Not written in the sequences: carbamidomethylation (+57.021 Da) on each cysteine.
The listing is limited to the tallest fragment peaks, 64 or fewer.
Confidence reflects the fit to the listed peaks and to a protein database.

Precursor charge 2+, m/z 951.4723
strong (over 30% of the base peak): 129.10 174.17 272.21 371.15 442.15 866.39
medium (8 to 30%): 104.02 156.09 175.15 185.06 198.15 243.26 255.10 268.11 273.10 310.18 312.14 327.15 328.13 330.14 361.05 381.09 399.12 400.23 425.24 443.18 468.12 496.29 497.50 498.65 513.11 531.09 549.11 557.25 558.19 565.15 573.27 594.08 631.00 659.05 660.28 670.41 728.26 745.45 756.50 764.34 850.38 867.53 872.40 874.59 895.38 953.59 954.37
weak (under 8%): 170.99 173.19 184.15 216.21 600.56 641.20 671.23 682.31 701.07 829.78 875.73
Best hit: AGMSSNQSVSSPVLDAVPR
Assignment confidence: very high
PTMs: none | Theoretical neutral mass: 1900.9313 Da | Precursor mass error: -0.6 ppm | Backbone bonds with an ion: 9 of 18 | Observed mass: 1900.930 Da | Residues whose order the peaks leave open: A1-G2, M3-S10, P12-V13
Fragment matches:
104.02: imm. M
129.10: b2
175.15: y1
272.21: y2
371.15: y3
425.24: y4-17
442.15: y4
443.18: y4 13C
557.25: y5
670.41: y6
671.23: y6 13C
866.39: y8
867.53: y8 13C
953.59: y9

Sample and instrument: Digestion protease: trypsin. The mass spectrometer used for acquisition was Orbitrap Fusion Lumos. The fragment scans are low resolution (about ±0.5 m/z).